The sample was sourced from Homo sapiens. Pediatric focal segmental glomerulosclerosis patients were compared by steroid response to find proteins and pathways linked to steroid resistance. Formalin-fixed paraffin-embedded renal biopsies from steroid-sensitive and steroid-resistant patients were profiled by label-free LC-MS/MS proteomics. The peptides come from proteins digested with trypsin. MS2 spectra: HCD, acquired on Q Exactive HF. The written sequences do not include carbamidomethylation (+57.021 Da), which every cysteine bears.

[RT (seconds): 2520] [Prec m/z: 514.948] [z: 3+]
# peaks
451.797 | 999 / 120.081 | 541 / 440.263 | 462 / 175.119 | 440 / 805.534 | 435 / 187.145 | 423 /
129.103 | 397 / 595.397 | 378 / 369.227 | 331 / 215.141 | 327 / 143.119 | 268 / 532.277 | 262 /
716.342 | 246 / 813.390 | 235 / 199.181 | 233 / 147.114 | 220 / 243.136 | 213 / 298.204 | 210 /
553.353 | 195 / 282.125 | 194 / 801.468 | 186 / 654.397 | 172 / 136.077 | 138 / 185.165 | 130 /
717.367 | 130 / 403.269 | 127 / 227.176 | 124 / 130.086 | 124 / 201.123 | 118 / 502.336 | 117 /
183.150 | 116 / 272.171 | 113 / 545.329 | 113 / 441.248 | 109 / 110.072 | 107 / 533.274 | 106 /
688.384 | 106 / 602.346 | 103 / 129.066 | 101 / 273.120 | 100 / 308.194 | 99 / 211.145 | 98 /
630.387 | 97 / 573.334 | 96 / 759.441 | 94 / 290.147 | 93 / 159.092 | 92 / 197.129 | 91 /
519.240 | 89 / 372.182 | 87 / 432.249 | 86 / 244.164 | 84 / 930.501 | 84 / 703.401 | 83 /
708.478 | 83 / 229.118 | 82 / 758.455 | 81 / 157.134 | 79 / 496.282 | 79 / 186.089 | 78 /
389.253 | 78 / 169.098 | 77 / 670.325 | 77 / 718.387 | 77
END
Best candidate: IEEFLEQTLAPPR (0.99)
PTMs: none; Calculated monoisotopic mass: 1541.8090 Da; Bond coverage: 9 of 12; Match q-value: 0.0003; Measured neutral mass: 1541.822 Da
Peak annotations: 120.081 is F immonium | 440.263 is y4 | 175.119 is y1 | 369.227 is y3 | 215.141 is a2 | 243.136 is b2 | 553.353 is y5 | 654.397 is y6 | 272.171 is y2 | 519.240 is b4 | 372.182 is b3